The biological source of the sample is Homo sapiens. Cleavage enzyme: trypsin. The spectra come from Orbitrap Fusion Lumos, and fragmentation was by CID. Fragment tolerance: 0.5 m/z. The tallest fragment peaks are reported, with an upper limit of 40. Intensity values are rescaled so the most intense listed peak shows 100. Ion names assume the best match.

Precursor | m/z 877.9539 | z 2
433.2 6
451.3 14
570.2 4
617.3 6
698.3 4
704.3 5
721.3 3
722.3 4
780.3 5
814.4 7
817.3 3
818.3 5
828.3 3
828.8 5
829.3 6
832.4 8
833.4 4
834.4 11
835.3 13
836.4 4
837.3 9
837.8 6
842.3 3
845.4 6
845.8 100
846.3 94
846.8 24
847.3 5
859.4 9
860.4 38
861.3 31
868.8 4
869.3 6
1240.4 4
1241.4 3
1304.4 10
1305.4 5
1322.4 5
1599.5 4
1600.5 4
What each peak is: y1 +K[TMTpro] 451.3, y4 +M[Oxidation]ED 842.3, y8 1322.4, b2 +[TMTpro]-QH 570.2, b3 +Q 698.3, b8 1304.4, parent-H2O 2+ 868.8, b8 isotope 1305.4
Top candidate: [TMTpro]-QHQNTM[Oxidation]EDK[TMTpro] - 90%
Calculated monoisotopic mass: 1753.8914 Da
Explained intensity: 10%
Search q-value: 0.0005